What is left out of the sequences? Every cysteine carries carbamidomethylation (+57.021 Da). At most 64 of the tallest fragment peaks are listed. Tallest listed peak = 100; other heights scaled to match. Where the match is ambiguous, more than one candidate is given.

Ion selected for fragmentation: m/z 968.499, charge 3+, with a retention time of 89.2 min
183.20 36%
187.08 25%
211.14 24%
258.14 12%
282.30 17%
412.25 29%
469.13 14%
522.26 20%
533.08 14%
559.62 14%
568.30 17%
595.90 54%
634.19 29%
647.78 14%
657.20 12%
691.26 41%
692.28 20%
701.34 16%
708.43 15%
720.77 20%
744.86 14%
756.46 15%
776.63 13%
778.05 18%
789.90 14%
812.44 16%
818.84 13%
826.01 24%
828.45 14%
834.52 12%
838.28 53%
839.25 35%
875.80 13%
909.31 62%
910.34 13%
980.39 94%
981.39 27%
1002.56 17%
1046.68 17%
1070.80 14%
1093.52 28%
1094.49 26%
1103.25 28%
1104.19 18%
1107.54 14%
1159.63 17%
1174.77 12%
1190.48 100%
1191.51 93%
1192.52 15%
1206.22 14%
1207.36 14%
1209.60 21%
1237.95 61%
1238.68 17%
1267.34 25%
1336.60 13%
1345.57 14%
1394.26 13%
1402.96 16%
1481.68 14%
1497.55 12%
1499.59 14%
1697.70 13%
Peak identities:
  533.08 y(4)
  634.19 y(5) +T
  691.26 y(6) +G
  838.28 y(7) +F
  909.31 y(8) +A
  980.39 y(9) +A
  1093.52 y(10) +I
  1190.48 y(11) +P
  595.90 y(11)^2
  720.77 y(13)^2 +SY
  1497.55 y(14) +G
  1697.70 y(16) +SL
  1046.68 y(20)^2
  1103.25 y(21)^2 +L
  1159.63 y(22)^2 +I
  1209.60 y(23)^2 +V
  1237.95 y(24)^2 +G
  1345.57 y(27)^2 +GGT
  1402.96 y(28)^2 +D
  812.44 b(9)
  647.78 b(14)^2
  469.13 b(6)-H2O
  187.08 a(2)
  258.14 y(2)-NH3 or y(4)-H2O^2
  1107.54 b(12) or b(23)^2
  692.28 y(6) isotope
  839.25 y(7) isotope
  910.34 y(8) isotope
  981.39 y(9) isotope
  1191.51 y(11) isotope
Top hit: VDGGTGVILSAHVSLGSYPIAAFGTEEQK
How sure: near certain
Next best: n/a
PTMs: none
Matched intensity: 63%
Cleavages seen: 19 of 28
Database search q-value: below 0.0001
Source protein: Rubredoxin (HMPREF0389_01462, D6GTM4)
Protein's organism: Filifactor alocis

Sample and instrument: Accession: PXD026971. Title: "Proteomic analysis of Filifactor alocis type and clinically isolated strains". Species sampled: Filifactor alocis. Conditions of this sample: material: cells; medium: fastidious anaerobe agar; time: 3 days; extract: tryptic digest (PreOmics iST). Proteins were proteolysed with trypsin. Spectra from Orbitrap Fusion, fragmentation method HCD. The fragment scans are low resolution (about ±0.5 m/z).